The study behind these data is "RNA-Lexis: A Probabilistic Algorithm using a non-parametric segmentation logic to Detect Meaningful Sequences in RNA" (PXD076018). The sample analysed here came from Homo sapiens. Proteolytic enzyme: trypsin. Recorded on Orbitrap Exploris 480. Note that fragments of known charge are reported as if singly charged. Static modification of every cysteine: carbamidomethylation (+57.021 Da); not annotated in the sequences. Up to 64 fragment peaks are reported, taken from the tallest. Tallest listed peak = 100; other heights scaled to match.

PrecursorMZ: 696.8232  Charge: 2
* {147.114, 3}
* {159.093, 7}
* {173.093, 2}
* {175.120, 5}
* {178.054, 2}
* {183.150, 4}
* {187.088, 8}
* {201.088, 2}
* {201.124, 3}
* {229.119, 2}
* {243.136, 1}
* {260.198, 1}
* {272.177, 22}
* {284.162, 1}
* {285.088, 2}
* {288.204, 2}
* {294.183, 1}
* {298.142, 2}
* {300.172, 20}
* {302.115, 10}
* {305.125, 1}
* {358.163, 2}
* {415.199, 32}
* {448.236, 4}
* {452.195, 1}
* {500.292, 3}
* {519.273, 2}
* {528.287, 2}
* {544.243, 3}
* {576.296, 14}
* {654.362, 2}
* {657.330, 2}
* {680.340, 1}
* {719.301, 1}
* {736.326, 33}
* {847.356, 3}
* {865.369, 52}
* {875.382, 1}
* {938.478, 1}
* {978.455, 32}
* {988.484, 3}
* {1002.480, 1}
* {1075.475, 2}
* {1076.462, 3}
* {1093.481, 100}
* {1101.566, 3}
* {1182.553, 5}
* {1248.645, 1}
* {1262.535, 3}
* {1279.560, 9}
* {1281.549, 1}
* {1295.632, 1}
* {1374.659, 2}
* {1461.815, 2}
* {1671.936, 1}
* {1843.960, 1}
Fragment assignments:
y1: 175.120
y2: 288.204
y3: 448.236
y4: 519.273
y5: 576.296
y6: 736.326
y7: 865.369
y8: 978.455
y9: 1093.481
y10: 1279.560
b2: 300.172
b3: 415.199
b4: 528.287
b5: 657.330
y6-NH3: 719.301
y7-H2O: 847.356
y9-H2O: 1075.475
y9-NH3: 1076.462
y10-NH3: 1262.535
a2: 272.177
a4: 500.292
int. DI-CO: 201.124
int. DI: 229.119
int. IE: 243.136
int. WD: 302.115
int. DIE: 358.163
int. WDIE: 544.243
imm. W: 159.093
Candidate: LWDIECGACLR (0.99)
Mods: only the fixed ones
Formula: C59H93N17O18S2
Bond coverage: 10 of 10
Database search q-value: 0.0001
Residues the ladder does not order: none